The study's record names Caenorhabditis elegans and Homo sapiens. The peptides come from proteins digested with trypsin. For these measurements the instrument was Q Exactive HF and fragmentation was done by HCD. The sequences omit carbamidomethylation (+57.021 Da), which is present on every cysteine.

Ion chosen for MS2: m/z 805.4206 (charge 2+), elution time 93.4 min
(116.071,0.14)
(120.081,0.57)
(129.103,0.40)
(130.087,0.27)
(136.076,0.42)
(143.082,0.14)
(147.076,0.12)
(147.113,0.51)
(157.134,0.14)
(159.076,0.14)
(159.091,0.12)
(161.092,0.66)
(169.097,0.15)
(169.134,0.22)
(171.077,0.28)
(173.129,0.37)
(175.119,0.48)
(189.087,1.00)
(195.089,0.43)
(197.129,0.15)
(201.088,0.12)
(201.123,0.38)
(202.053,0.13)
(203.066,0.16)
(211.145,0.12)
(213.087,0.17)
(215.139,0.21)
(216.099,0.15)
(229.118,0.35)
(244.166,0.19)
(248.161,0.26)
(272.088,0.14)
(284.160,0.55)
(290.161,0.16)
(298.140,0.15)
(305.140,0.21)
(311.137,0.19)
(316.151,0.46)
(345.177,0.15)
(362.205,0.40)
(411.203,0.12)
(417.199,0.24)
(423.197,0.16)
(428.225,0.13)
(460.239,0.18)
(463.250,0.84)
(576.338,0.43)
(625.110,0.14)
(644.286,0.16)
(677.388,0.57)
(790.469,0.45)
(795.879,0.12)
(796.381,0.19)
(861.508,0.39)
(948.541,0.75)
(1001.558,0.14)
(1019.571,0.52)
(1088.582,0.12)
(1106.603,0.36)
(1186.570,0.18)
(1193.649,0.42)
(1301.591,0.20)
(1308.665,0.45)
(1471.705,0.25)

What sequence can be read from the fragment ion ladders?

Given a precursor m/z of 805.4206 and a charge of 2+, the neutral mass equals 1608.827 Da.

y series read C-terminus first; origin at water plus a proton (19.018):
y1 147.113: +128.095 = K
y2 248.161: +101.048 = T
y3 362.205: +114.044 = N
y4 463.250: +101.045 = T
y5 576.338: +113.088 = L/I
y6 677.388: +101.050 = T
y7 790.469: +113.081 = L/I
y8 861.508: +71.039 = A
y9 948.541: +87.033 = S
y10 1019.571: +71.030 = A
y11 1106.603: +87.032 = S
y12 1193.649: +87.046 = S
y13 1308.665: +115.016 = D
Delta (MH+ - last y): 301.17 = an unread stretch

b ions read from the N-terminal end; the starting point is a proton (1.007):
b2 189.087: +188.080 = a gap that could be G + M, or S + T
b4 417.199: +228.112 = a gap that could be D + L/I, or E + V, or M + P

Across the two ladders, b 189.087 to the complement of y 1308.665: 113.09 = L/I

Combined: [188.080 Da]LDSSASALTLTNTK. These steps give only the mass of each gap. Any L could be I.

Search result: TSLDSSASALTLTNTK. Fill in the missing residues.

- TS: calculated 188.080, observed 188.080
Whole peptide: calculated 1608.821 Da, measured 1608.827.

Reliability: high, 99%
Peak assignments:
mz,ion
129.103,y1-H2O
130.087,y1-NH3
147.113,y1
159.076,SA internal
161.092,a2
171.077,b2-H2O
173.129,SL-CO internal
189.087,b2
197.129,LT-H2O internal
201.123,SL internal
203.066,DS internal
215.139,LT internal
216.099,TN internal
229.118,LD internal
248.161,y2
284.160,b3-H2O
298.140,SLD-H2O internal
316.151,SLD internal
345.177,y3-NH3
362.205,y3
417.199,b4
463.250,y4
576.338,y5
644.286,b7-H2O
677.388,y6
790.469,y7
861.508,y8
948.541,y9
1001.558,y10-H2O
1019.571,y10
1088.582,y11-H2O
1106.603,y11
1193.649,y12
1308.665,y13